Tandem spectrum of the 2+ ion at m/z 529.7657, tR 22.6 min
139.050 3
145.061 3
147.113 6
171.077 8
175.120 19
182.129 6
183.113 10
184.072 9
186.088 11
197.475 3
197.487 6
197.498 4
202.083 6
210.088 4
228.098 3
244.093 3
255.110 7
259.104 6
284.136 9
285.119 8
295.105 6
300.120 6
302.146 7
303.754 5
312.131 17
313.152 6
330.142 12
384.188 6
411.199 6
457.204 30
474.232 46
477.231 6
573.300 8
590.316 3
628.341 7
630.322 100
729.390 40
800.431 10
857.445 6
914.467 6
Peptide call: GSGGAVGVP[Oxidation]GER
Estimated confidence: 0.70
Lower-ranked matches: none in contention
Precursor neutral mass: 1057.517 Da
Fragment annotation:
139.050 3 n/a
145.061 3 b2
147.113 6 n/a
171.077 8 int P[Oxidation]G
175.120 19 y1
182.129 6 n/a
183.113 10 n/a
184.072 9 b3-H2O
186.088 11 int GGA
197.475 3 n/a
197.487 6 n/a
197.498 4 n/a
202.083 6 b3
210.088 4 n/a
228.098 3 n/a
244.093 3 n/a
255.110 7 n/a
259.104 6 b4
284.136 9 n/a
285.119 8 n/a
295.105 6 n/a
300.120 6 int P[Oxidation]GE
302.146 7 a5
303.754 5 n/a
312.131 17 b5-H2O
313.152 6 n/a
330.142 12 b5
384.188 6 n/a
411.199 6 b6-H2O
457.204 30 y4-NH3
474.232 46 y4
477.231 6 n/a
573.300 8 y5
590.316 3 n/a
628.341 7 n/a
630.322 100 y6
729.390 40 y7
800.431 10 y8
857.445 6 y9
914.467 6 y10

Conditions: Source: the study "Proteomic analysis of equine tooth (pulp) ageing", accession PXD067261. Origin (species): Equus caballus. Conditions of this sample: material: dental pulp of cheek tooth; extract: guanidine hydrochloride extract. The proteins were cleaved with trypsin. Instrument = Q Exactive HF.